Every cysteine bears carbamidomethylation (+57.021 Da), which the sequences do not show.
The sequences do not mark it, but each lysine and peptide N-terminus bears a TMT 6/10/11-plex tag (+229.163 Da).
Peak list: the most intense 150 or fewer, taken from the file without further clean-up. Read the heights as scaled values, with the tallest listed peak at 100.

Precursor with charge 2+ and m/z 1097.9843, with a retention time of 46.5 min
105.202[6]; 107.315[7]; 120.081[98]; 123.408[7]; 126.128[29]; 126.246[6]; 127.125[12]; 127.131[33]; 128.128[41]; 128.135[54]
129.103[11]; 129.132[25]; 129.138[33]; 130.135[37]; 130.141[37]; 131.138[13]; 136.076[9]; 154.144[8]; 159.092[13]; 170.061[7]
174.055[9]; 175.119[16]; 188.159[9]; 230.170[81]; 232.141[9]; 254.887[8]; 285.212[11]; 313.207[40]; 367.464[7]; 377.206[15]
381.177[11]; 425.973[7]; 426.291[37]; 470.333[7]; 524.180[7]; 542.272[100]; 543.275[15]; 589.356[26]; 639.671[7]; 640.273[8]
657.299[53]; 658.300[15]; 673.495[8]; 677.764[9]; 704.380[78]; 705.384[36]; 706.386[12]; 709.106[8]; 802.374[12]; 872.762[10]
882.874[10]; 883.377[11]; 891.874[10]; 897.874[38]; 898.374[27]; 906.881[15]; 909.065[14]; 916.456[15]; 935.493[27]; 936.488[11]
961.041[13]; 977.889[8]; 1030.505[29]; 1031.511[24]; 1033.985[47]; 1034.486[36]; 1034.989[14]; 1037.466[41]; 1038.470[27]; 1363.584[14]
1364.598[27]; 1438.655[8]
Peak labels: 120.081: Imm-F | 126.128: tag reporter | 127.125: tag reporter | 127.131: tag reporter | 128.128: tag reporter | 128.135: tag reporter | 129.132: tag reporter | 129.138: tag reporter | 130.135: tag reporter | 130.141: tag reporter | 131.138: tag reporter | 136.076: Imm-Y | 175.119: y1 | 230.170: intact tag | 232.141: y2 | 377.206: b1 | 381.177: internal PPAD | 426.291: b2-CH4SO | 542.272: y4 | 543.275: y4 iso1 | 589.356: b3-CH4SO | 640.273: y5-NH3 | 657.299: y5 | 658.300: y5 iso1 | 704.380: b4-CH4SO | 705.384: b4-CH4SO iso1 | 706.386: b4-CH4SO iso2 | 1037.466: y9 | 1038.470: y9 iso1 | 1363.584: y12-CH4SO
Putative peptide: M[Oxidation]LYDM[Oxidation]ENPPADDYFGR
P(correct): 0.90
Modifications: oxidation on M1 and oxidation on M5
Precursor mass error: -0.4 ppm
Matched intensity: 63%
Cleavages seen: 6 of 15
Protein match: Lipoma-preferred partner homolog (Lpp, Q8BFW7)
Observed mass: 2193.954 Da
Stretches of unproven order: L2-N7, P8-D11, Y13-F14

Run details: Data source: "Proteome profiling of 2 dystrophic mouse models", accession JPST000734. Origin (species): Mus musculus. Experimental condition: strain: C57BL/6 background; material: tibialis anterior muscle; health: mixed: healthy and Duchenne muscular dystrophy models; multiplexed genotypes: wild type, mdx, mdx52 (3 mice each); fraction: IEF fraction 06. Protein digestion was performed with trypsin. The instrument was Q Exactive, and the fragmentation method was HCD.